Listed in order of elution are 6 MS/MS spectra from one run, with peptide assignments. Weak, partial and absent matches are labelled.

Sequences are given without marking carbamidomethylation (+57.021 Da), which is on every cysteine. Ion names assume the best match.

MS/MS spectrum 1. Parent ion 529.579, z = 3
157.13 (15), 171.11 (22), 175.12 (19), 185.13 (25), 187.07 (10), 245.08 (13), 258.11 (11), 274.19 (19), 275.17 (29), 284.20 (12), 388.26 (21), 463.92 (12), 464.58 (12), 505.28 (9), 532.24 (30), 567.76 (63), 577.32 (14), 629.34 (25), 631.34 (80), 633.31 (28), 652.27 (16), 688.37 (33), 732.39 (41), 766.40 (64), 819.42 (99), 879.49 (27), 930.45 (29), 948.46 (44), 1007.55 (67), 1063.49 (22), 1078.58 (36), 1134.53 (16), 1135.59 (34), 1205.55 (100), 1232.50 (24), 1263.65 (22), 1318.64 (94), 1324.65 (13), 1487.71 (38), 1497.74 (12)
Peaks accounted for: {"y1": 175.12, "y11": 1232.50, "y12^2": 652.27, "b2": 171.11, "b3": 284.20, "y6-H3PO4": 631.34, "y7-H3PO4": 732.39, "y8-H3PO4": 819.42, "y9-H3PO4": 948.46, "y10-H3PO4": 1063.49, "y10-H3PO4^2": 532.24, "y11-H3PO4": 1134.53, "y11-H3PO4^2": 567.76, "y12-H3PO4": 1205.55, "y13-H3PO4": 1318.64, "internal-LA-CO": 157.13, "internal-LA": 185.13, "internal-AD": 187.07, "internal-DE": 245.08, "internal-AAD": 258.11}
Best hit: GILAADESTGS[Phospho]MAKR
How sure: high, 98%
Could also be: none close
Matched intensity: 58%

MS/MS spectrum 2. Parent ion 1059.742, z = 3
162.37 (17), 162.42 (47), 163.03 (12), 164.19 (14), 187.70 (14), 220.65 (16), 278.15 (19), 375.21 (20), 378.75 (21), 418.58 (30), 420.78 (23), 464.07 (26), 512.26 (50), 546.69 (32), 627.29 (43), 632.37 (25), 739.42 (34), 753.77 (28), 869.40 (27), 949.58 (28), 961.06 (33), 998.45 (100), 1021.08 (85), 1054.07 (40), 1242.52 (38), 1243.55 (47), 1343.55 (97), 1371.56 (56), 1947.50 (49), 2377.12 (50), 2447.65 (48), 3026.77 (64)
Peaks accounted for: {"y3": 375.21, "y4": 512.26, "y5": 627.29, "y7": 869.40, "y8": 998.45, "y10": 1242.52, "y11": 1371.56, "prec-NH3^3": 1054.07}
Best hit: EAGHGPGTDEMS[Phospho]EDELAEDEEEIDHAER
How sure: low, 55%
Could also be: EAGHGPGT[Phospho]DEMSEDELAEDEEEIDHAER (very low, 35%)
Same sequence; the site is what is uncertain.

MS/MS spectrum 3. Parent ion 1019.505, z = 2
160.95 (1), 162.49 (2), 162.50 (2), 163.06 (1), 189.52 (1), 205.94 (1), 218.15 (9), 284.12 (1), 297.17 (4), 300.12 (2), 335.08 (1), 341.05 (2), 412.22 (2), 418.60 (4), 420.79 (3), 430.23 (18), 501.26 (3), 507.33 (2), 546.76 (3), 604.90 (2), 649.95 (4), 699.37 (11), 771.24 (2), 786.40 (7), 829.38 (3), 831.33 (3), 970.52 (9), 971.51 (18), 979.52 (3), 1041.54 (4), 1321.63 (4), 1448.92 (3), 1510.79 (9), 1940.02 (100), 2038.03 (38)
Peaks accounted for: {"y2": 218.15, "y4": 430.23, "y5": 501.26, "y7": 699.37, "y8": 786.40, "y4-H2O": 412.22, "b3-H3PO4": 297.17, "b8-H3PO4": 829.38, "b10-H3PO4": 1041.54, "b12-H2O": 1321.63, "b15-H3PO4": 1510.79, "prec-H3PO4^2": 970.52, "internal-APD": 284.12}
Best hit: RAS[Phospho]GQAFEVILSPTAPDAK
How sure: fairly high, 90%
Could also be: none close
Matched intensity: 30%

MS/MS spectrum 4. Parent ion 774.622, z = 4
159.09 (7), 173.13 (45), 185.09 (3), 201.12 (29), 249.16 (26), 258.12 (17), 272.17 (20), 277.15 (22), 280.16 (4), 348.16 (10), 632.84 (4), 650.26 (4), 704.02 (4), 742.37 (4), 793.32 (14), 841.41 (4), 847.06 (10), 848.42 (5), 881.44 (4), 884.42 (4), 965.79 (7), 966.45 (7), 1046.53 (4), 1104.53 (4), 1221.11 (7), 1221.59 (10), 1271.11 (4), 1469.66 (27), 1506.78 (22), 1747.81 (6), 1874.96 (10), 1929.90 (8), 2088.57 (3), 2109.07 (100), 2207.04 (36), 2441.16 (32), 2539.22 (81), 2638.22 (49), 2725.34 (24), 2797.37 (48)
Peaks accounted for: {"y10^2": 632.84, "y12": 1506.78, "y18": 2207.04, "y21^3": 847.06, "y22": 2638.22, "y24^3": 965.79, "b2": 201.12, "y2-NH3": 277.15, "y8-H2O": 1046.53, "y15-H3PO4^2": 881.44, "y16-H3PO4": 1874.96, "y18-H3PO4": 2109.07, "y21-H3PO4": 2441.16, "y21-H3PO4^2": 1221.11, "y24-H3PO4": 2797.37, "b22-NH3^2": 1271.11, "a2": 173.13, "internal-AW": 258.12, "immonium W": 159.09}
Best hit: TVAWVSNMPHLS[Phospho]ADIESLRVDREDFK
How sure: fairly high, 90%
Could also be: none close
Matched intensity: 63%

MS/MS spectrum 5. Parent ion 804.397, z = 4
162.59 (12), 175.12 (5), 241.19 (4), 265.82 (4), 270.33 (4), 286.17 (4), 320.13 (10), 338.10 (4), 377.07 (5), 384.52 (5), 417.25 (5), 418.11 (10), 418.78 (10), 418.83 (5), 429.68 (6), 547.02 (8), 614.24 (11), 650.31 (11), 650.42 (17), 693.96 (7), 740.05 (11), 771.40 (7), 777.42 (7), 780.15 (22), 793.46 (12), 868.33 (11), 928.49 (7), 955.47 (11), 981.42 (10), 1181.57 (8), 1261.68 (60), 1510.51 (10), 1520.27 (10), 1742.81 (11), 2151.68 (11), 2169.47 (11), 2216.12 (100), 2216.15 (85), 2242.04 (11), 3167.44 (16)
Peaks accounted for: {"y1": 175.12, "y3": 417.25, "y6": 793.46, "y10": 1261.68, "y19": 2216.15, "b3": 418.11, "b5": 614.24, "b3-H3PO4": 320.13, "b8-H2O": 868.33, "b9-H2O": 981.42}
Best hit: [Acetyl]-AHS[Phospho]PVQGSLPGMQNLKADPEELFTKLER
How sure: fairly high, 90%
Could also be: none close
Matched intensity: 38%

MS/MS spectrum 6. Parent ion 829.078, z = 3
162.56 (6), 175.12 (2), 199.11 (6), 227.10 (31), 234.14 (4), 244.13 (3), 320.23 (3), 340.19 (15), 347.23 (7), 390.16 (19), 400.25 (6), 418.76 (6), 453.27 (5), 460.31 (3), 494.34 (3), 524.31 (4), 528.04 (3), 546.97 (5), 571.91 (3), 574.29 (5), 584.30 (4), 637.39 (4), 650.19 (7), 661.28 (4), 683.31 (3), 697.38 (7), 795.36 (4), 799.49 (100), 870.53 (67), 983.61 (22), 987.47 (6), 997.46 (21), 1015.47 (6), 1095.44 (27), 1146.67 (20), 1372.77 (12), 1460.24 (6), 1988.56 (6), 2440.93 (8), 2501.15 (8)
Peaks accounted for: {"y2": 234.14, "y3": 347.23, "y4": 460.31, "y7": 799.49, "y7^2": 400.25, "y8": 870.53, "y9": 983.61, "y10": 1146.67, "y12": 1372.77, "b6": 795.36, "b5-H3PO4": 584.30, "b6-H3PO4": 697.38, "b9-H3PO4": 1015.47, "b9-H2O": 1095.44, "b11-H2O^2": 661.28, "internal-TP": 199.11, "internal-PE": 227.10, "internal-PEI": 340.19, "internal-PEY": 390.16, "internal-PEII": 453.27, "internal-PEYLA": 574.29}
Best hit: GRT[Phospho]WTLCGTPEYLAPEIILSK
How sure: low, 50%
Could also be: GRTWT[Phospho]LCGTPEYLAPEIILSK (low, 45%)
Same sequence; the site is what is uncertain.

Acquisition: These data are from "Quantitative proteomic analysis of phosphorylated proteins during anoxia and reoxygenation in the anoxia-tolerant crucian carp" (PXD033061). Species: Carassius carassius. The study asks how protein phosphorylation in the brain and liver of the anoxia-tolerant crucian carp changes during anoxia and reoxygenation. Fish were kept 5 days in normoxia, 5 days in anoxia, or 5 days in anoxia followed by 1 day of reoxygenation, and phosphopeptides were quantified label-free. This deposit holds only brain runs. Sample conditions: material: brain; extract: phosphopeptides (TiO2 enrichment). Enzyme used for proteolysis: trypsin. Mass spectrometer used: Q Exactive.